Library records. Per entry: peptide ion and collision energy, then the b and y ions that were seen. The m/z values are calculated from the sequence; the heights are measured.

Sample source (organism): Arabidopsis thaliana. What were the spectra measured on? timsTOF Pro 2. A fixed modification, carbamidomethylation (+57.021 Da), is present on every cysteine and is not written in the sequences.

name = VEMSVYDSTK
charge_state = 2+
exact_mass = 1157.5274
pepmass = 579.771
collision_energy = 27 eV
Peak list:
613.283 ... 100 y5
712.351 ... 74 y6
799.383 ... 81 y7
930.424 ... 81 y8
1059.466 ... 29 y9

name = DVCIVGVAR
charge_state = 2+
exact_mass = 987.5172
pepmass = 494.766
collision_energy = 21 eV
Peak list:
345.224 ... 74 y3
375.133 ... 12 b3
402.246 ... 85 y4
488.217 ... 37 b4
501.314 ... 62 y5
587.286 ... 32 b5
614.398 ... 29 y6
774.429 ... 100 y7

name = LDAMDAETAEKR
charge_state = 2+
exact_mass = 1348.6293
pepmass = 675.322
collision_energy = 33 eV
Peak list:
300.155 ... 81 b3
303.214 ... 100 y2
432.257 ... 64 y3
503.294 ... 69 y4
546.223 ... 67 b5
604.341 ... 37 y5
617.260 ... 55 b6
733.384 ... 39 y6
746.303 ... 75 b7
804.421 ... 73 y7
919.448 ... 44 y8
1050.488 ... 64 y9
1121.526 ... 58 y10

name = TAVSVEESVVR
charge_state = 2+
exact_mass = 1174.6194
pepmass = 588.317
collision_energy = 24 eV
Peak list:
272.160 ... 93 b3
359.193 ... 72 b4
373.256 ... 52 y3
460.288 ... 55 y4
587.304 ... 64 b6
589.330 ... 44 y5
716.346 ... 28 b7
718.373 ... 100 y6
817.441 ... 56 y7
904.473 ... 58 y8
1003.542 ... 29 y9
1074.579 ... 30 y10